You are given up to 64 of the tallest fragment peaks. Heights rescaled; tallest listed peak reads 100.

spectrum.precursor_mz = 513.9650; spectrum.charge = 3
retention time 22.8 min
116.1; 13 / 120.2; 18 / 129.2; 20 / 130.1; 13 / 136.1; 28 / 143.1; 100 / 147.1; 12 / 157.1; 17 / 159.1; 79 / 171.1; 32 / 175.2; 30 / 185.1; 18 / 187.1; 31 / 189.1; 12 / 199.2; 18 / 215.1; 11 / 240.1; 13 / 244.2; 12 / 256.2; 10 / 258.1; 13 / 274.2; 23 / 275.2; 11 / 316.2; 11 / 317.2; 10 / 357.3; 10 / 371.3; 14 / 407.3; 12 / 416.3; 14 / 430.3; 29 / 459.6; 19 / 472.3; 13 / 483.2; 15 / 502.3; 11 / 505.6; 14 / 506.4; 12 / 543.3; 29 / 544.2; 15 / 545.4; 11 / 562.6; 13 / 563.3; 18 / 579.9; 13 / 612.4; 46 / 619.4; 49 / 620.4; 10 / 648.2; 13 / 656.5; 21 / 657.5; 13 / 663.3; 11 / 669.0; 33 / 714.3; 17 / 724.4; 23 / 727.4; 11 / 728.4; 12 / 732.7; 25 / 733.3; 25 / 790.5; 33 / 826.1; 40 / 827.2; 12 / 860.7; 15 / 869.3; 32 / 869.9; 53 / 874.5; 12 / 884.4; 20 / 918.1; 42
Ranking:
- RPTGLC[+57.0215]GAALLIAAR, almost certain
Molecular formula: C66H118N22O18S; Monoisotopic mass: 1538.8715 Da; Matched intensity: 24%; Protein: B-related factor 1 (Brf, Q9NB72); Organism: Drosophila melanogaster; Measured neutral mass: 1538.873 Da; Stretches of unproven order: R1-A8
Identified fragments:
mz,ion
129.2,a1
157.1,y1-H2O
159.1,y3^2+
175.2,y1
407.3,b8^2+
430.3,y4
543.3,y5
612.4,b12^2+
648.2,b13^2+
656.5,y6
727.4,y7
884.4,b9

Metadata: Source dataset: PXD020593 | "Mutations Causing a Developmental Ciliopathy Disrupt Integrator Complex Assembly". The study's record names Drosophila melanogaster and Homo sapiens. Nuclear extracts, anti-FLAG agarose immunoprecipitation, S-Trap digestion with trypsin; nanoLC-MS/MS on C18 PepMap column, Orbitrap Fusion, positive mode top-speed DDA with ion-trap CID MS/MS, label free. Sample details: strain: S2. The protein sample was treated with trypsin for digestion. Data acquired on Orbitrap Fusion. Expect fragment mass errors of up to 0.5 m/z.